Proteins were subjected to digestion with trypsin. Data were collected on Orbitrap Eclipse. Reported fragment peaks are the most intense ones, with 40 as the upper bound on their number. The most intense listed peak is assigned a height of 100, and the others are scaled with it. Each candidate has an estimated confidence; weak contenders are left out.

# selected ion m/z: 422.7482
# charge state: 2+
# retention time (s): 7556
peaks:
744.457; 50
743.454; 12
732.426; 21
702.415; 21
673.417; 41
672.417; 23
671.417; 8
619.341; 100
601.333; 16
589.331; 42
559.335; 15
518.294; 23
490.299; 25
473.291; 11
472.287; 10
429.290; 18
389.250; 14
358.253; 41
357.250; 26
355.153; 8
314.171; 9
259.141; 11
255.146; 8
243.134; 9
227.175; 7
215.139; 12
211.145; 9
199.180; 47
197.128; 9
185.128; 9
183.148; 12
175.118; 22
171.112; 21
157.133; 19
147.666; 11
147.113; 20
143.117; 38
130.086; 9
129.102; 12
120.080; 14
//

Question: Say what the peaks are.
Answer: y1 +R = 175.118, y3 +LT = 389.250, y4 +E = 518.294, y5 +A = 589.331, y6 +L = 702.415, y2-NH3 = 259.141

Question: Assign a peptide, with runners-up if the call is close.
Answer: AALAELTR
Posterior probability: 99%
Alternative assignments: n/a

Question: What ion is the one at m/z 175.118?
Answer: That's y1 at m/z 175.118, in other words the last residue (R), charge 1+.